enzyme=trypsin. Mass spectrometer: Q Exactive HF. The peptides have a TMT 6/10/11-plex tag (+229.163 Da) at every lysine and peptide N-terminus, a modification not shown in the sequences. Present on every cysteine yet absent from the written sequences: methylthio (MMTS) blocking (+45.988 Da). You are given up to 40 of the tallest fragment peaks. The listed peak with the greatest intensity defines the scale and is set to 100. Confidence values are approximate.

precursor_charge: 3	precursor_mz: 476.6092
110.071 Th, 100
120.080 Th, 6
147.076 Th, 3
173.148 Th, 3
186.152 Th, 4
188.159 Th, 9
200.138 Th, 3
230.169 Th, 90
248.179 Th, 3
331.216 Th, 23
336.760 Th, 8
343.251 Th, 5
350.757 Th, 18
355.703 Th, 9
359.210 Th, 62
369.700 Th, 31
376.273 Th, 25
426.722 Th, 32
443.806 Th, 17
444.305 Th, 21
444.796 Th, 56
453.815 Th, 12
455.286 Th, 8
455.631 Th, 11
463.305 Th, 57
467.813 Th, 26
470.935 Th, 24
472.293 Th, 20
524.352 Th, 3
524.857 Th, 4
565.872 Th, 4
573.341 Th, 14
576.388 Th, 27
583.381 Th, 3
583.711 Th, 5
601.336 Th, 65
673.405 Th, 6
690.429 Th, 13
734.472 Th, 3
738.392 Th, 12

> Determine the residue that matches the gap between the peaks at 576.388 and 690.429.
Here the gap is 114.041, a match for asparagine (N) with its residue mass of 114.043.

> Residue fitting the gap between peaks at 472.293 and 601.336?
Gap 129.043: glutamate (E), residue mass 129.043.

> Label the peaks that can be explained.
110.071,imm(H)
230.169,whole tag
331.216,a1
359.210,b1
369.700,b4(2+)
376.273,y1
426.722,b5(2+)
463.305,y2
470.935,precursor-NH3(3+)
472.293,b2
573.341,a3
576.388,y3
601.336,b3
673.405,y4-NH3
690.429,y4
738.392,b4

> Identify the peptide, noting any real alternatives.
{"EIEHNLSK": "99%"}

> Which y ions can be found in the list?
y1, y2, y3 and y4.

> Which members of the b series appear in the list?
b1, b2, b3, b4 and b5.